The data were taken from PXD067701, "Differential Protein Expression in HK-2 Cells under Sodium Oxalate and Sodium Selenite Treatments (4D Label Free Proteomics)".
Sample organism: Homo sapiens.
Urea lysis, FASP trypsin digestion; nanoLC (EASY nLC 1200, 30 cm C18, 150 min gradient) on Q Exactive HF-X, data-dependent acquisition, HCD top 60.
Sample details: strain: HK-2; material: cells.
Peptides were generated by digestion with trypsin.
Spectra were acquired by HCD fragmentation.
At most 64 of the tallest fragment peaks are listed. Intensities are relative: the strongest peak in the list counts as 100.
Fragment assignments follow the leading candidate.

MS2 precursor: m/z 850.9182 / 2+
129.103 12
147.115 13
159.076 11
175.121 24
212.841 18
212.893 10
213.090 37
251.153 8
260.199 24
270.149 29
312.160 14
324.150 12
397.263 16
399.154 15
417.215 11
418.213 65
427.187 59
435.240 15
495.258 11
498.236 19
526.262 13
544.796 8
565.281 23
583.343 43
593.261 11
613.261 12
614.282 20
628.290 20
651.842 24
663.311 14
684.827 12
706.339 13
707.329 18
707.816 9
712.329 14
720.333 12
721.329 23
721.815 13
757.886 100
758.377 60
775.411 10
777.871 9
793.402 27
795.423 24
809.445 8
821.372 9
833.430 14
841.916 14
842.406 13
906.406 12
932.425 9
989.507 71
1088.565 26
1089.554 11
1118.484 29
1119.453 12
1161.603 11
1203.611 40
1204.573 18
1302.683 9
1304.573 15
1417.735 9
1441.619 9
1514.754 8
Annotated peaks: 129.103 is y1-H2O, 147.115 is y1, 159.076 is a2, 213.090 is internal PD, 251.153 is internal HL, 260.199 is y2, 312.160 is internal PDV, 324.150 is internal WH, 397.263 is y3, 399.154 is b4, 418.213 is y7-NH3²⁺, 427.187 is internal PDVD, 495.258 is y8²⁺, 498.236 is b5, 526.262 is internal PDVDV, 544.796 is y9²⁺, 583.343 is y4, 613.261 is b6, 651.842 is y11²⁺, 712.329 is b7, 721.329 is b13²⁺, 757.886 is y13²⁺, 777.871 is b14²⁺, 793.402 is y14²⁺, 795.423 is y6, 841.916 is precursor-H2O²⁺, 842.406 is precursor-NH3²⁺, 906.406 is b9, 989.507 is y8, 1088.565 is y9, 1118.484 is b11, 1203.611 is y10, 1302.683 is y11, 1304.573 is b12, 1441.619 is b13, 1514.754 is y13
Putative peptide: DAPDVDVHGPDWHLK
Certainty: very high, 99%
Mods: none | Calculated mass: 1699.7954 Da | Precursor mass error: +15.5 ppm | Explained intensity: 66% | Bonds covered: 11 of 14 | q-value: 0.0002 | Protein match: Neuroblast differentiation-associated protein AHNAK (AHNAK, Q09666) | Taxon: Homo sapiens | Peptide ends: one end was not made by the enzyme